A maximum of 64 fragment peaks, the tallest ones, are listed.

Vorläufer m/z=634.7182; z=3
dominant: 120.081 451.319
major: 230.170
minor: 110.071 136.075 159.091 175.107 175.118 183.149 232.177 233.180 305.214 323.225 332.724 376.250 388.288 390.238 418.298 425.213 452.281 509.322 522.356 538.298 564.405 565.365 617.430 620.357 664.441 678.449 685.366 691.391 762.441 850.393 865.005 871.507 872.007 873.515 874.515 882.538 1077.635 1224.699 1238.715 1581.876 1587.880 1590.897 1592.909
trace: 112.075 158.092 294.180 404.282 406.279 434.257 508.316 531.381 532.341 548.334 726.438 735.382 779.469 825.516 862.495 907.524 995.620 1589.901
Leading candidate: (+304.21)-FLLFGIQDGK(+304.21)R
Estimated confidence: 99%
Modified residues: a TMTpro tag on the N-terminus and a TMTpro tag on K10 | Formula: C77[13C]14H146N18[15N]4O21 | Theoretical neutral mass: 1901.1384 Da | Share of listed intensity explained: 35% | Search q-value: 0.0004 | From protein: Tenascin-X (TNXB, P22105) | Protein's organism: Homo sapiens | Neutral mass: 1901.133 Da
Peaks accounted for: {"120.081": "F immonium", "158.092": "y(1)-NH3", "175.118": "y(1)", "305.214": "whole tag", "332.724": "y(3) 2+", "390.238": "y(4) 2+", "452.281": "b(1)", "565.365": "b(2)", "664.441": "y(3)", "678.449": "b(3)", "762.441": "y(4)-NH3", "779.469": "y(4)", "825.516": "b(4)", "882.538": "b(5)", "907.524": "y(5)", "995.620": "b(6)", "1077.635": "y(7)", "1224.699": "y(8)", "1238.715": "b(8)"}

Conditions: Sampled organism(s): Homo sapiens. Enzymatic digestion was performed using trypsin. Mass spectrometer Orbitrap Exploris 480, fragmentation HCD.